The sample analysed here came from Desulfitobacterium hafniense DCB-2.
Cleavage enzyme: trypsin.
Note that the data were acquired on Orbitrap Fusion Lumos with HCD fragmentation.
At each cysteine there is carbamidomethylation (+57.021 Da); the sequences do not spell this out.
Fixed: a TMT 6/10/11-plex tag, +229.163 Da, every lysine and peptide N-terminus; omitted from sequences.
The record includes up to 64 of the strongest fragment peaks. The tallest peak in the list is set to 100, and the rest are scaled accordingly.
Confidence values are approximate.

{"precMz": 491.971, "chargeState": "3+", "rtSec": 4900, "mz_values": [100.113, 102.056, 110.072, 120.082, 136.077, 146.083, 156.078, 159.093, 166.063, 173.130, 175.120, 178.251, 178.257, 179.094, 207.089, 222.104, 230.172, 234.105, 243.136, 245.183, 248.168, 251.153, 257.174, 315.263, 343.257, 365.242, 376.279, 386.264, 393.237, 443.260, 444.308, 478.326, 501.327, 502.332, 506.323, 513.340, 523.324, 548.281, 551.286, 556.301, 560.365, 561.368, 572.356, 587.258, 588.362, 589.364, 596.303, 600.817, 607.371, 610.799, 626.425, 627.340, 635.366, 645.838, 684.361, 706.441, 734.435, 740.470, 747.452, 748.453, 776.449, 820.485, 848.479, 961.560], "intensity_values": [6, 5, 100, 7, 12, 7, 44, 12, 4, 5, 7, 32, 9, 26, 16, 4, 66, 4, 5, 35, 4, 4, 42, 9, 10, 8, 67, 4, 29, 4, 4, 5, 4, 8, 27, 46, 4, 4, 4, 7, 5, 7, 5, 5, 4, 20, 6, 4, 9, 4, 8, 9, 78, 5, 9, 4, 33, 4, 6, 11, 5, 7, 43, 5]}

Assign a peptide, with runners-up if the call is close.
{"YLEVNLHK": "99%"}

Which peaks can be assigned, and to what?
110.07 H immonium, 635.37 b3, 376.28 y1, 230.17 intact tag, 513.34 y2, 848.48 b5, 257.17 y2++, 734.44 b4, 393.24 b1, 506.32 b2, 136.08 Y immonium, 607.37 a3, 626.43 y3, 365.24 a1, 820.49 a5, 102.06 E immonium, 961.56 b6, 478.33 a2, 243.14 int LE, 740.47 y4, 706.44 a4, 251.15 int LH

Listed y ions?
y1, y2, y3 and y4.